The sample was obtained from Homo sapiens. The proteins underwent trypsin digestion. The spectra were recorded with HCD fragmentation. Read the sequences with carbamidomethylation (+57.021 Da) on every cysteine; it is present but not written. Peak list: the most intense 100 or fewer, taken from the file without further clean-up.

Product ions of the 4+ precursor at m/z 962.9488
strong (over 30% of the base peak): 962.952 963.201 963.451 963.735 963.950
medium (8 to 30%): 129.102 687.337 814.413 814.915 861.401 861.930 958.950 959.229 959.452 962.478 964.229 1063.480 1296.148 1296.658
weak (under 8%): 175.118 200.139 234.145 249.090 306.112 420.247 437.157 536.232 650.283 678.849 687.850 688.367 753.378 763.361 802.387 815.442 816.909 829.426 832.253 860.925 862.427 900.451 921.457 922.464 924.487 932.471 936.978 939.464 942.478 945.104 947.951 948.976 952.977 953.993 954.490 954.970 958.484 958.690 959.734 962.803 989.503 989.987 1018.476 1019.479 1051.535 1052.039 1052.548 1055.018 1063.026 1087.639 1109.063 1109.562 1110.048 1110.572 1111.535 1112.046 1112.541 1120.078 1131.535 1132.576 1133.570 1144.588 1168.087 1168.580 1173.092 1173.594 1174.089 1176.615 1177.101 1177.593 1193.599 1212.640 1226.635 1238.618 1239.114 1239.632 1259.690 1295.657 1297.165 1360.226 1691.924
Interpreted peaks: parent^4+ M+2 963.45, parent^4+ M+1 963.20, parent^4+ 962.95, y12^2+ 814.41, y12^2+ M+1 814.92, b6 687.34, parent-NH3^4+ 958.69, b10 1131.54, y9-H2O 1176.62, y1 175.12
Plausible peptides:
1) SDQSRLDSELKNMQDMVEDYRNKYEDEINKR - 0.60
Measured neutral mass: 3847.766 Da